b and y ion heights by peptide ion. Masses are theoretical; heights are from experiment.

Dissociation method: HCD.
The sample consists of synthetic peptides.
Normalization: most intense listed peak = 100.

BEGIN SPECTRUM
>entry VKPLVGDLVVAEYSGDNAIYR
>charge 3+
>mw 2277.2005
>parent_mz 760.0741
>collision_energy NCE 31
m/z	Intensität	Zuordnung
175.119	18	y1
228.171	15	b2
338.182	23	y2
451.266	11	y3
461.292	6	b9++
522.303	16	y4
529.749	13	y9++
636.346	29	y5
751.373	28	y6
808.395	80	y7
822.508	26	b8
895.427	100	y8
921.577	45	b9
1020.645	14	b10
1058.490	61	y9
1091.682	9	b11
1187.533	23	y10
1220.725	16	b12
1258.570	36	y11
1357.638	9	y12
END SPECTRUM

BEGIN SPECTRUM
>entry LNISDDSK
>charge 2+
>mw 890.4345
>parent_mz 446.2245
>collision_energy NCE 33
m/z	Intensität	Zuordnung
147.113	100	y1
228.134	35	b2
234.145	28	y2
341.218	15	b3
464.199	16	y4
551.231	35	y5
664.315	48	y6
778.358	25	y7
END SPECTRUM

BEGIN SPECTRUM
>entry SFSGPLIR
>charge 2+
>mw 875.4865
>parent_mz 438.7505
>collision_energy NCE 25
m/z	Intensität	Zuordnung
175.119	2	y1
235.108	23	b2
249.674	5	y4++
278.184	1	y5++
288.203	1	y2
321.700	1	y6++
322.140	3	b3
379.161	1	b4
395.235	2	y7++
401.287	1	y3
498.340	12	y4
555.361	20	y5
642.393	100	y6
789.462	1	y7
END SPECTRUM

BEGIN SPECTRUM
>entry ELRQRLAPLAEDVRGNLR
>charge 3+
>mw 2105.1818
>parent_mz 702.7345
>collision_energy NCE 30
m/z	Intensität	Zuordnung
175.119	9	y1
288.203	2	y2
308.188	1	y5++
342.201	2	b5++
357.722	100	y6++
398.743	1	b6++
399.235	4	b3
402.246	1	y3
415.236	10	y7++
434.262	2	b7++
459.267	4	y4
482.788	1	b8++
527.294	1	b4
539.330	1	b9++
574.849	1	b10++
620.344	2	y11++
639.370	6	b11++
655.862	2	y12++
683.395	14	b5
696.883	22	b12++
712.404	4	y13++
714.437	7	y6
746.418	1	b13++
790.455	1	y14++
824.468	1	b14++
829.464	2	y7
852.979	1	b15++
854.484	3	y15++
910.000	1	b16++
966.542	2	b17++
1277.732	2	b11
1392.759	7	b12
END SPECTRUM

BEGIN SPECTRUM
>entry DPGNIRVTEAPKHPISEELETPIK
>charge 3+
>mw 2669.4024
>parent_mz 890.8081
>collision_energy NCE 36
m/z	Intensität	Zuordnung
147.113	57	y1
213.087	8	b2
260.197	18	y2
270.108	3	b3
327.172	2	b6++
357.250	100	y3
384.151	6	b4
458.297	54	y4
491.751	4	b9++
497.235	2	b5
527.270	4	b10++
587.340	10	y5
628.343	22	y11++
653.337	3	b6
696.872	20	y12++
708.373	9	b13++
752.405	3	b7
809.446	4	y14++
813.442	3	b15++
829.467	7	y7
844.965	4	y15++
853.453	25	b8
921.479	6	b17++
958.509	5	y8
982.495	14	b9
1009.544	3	y18++
1042.542	4	b19++
1045.541	25	y9
1107.063	2	b20++
1158.625	12	y10
1255.678	51	y11
1278.680	16	b12
1392.737	3	y12
1415.739	3	b13
END SPECTRUM

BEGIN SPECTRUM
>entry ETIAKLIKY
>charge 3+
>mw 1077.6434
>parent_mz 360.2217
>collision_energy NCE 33
m/z	Intensität	Zuordnung
182.081	38	y1
310.176	100	y2
332.723	21	y5++
368.242	22	y6++
423.260	25	y3
424.784	9	y7++
536.344	36	y4
664.439	12	y5
735.476	21	y6
END SPECTRUM

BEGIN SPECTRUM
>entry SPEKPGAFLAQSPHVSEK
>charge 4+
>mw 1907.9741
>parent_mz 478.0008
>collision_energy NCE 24
m/z	Intensität	Zuordnung
147.113	17	y1
185.092	23	b2
314.135	4	b3
334.174	13	b7++
348.687	10	y6++
363.187	7	y3
365.865	24	y10+++
392.203	8	y7++
407.708	30	b8++
414.887	17	y11+++
442.230	6	b4
462.256	15	y4
464.250	29	b9++
483.249	10	b14+++
489.925	11	y14+++
491.751	100	y9++
499.769	9	b10++
532.623	15	y15+++
545.283	5	b16+++
548.293	58	y10++
575.637	73	y16+++
588.297	7	b17+++
596.304	7	b6
599.315	7	y5
607.314	14	b12++
607.988	58	y17+++
621.828	12	y11++
667.341	24	b7
696.367	14	y6
734.383	24	y14++
783.400	14	y7
814.409	22	b8
END SPECTRUM

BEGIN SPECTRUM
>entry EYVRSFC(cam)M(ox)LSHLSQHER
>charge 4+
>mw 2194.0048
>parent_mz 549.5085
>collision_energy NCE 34
m/z	Intensität	Zuordnung
175.119	54	y1
221.114	7	y3++
293.113	5	b2
304.162	17	y2
328.659	6	y5++
331.834	6	y8+++
385.201	10	y6++
441.220	39	y3
453.731	45	y7++
497.247	65	y8++
553.789	41	y9++
569.279	20	y4
601.951	29	y14+++
627.306	28	y10++
634.974	41	y15+++
635.315	35	b5
656.311	100	y5
689.328	22	y16+++
707.322	25	y11++
769.395	65	y6
782.383	8	b6
824.372	4	y13++
906.454	17	y7
993.486	20	y8
1106.570	5	y9
END SPECTRUM

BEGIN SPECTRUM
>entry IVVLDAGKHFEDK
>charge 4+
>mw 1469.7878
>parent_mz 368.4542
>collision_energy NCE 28
m/z	Intensität	Zuordnung
147.113	16	y1
213.160	29	b2
262.140	27	y2
269.629	1	y4++
287.480	1	y7+++
311.159	10	y8+++
312.228	6	b3
338.158	4	y5++
349.502	1	y9+++
387.196	4	y10+++
391.182	5	y3
402.206	3	y6++
420.219	3	y11+++
425.312	1	b4
430.717	18	y7++
453.242	1	y12+++
466.235	57	y8++
523.749	86	y9++
538.251	15	y4
540.339	1	b5
580.291	100	y10++
629.825	17	y11++
675.310	24	y5
803.405	4	y6
860.426	9	y7
931.463	8	y8
1046.490	7	y9
1159.574	1	y10
END SPECTRUM

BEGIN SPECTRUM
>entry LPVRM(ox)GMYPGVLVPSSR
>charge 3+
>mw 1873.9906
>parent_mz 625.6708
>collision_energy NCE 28
m/z	Intensität	Zuordnung
175.119	2	y1
211.144	4	b2
223.622	16	y4++
262.151	1	y2
273.156	4	y5++
310.213	2	b3
349.183	2	y3
401.209	9	b7++
446.236	100	y4
456.269	28	y9++
466.314	6	b4
482.741	9	b8++
531.267	4	b9++
537.801	4	y10++
545.304	40	y5
559.778	23	b10++
609.312	40	b11++
658.388	64	y6
665.854	12	b12++
715.388	3	b13++
757.457	9	y7
783.400	2	y14++
801.411	15	b7
807.431	2	b15++
814.478	26	y8
832.934	9	y15++
881.461	12	y16++
911.531	31	y9
964.474	33	b8
1074.594	1	y10
1118.549	9	b10
1217.617	10	b11
1330.701	3	b12
1429.769	1	b13
END SPECTRUM

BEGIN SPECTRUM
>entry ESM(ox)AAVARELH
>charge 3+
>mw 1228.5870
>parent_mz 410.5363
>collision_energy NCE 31
m/z	Intensität	Zuordnung
156.077	100	y1
217.082	2	b2
269.161	15	y2
277.656	2	y4++
313.174	20	y5++
362.709	64	y6++
364.117	1	b3
398.227	72	y7++
433.746	99	y8++
507.263	13	y9++
550.779	5	y10++
554.305	6	y4
625.342	28	y5
724.410	18	y6
795.447	12	y7
866.484	7	y8
END SPECTRUM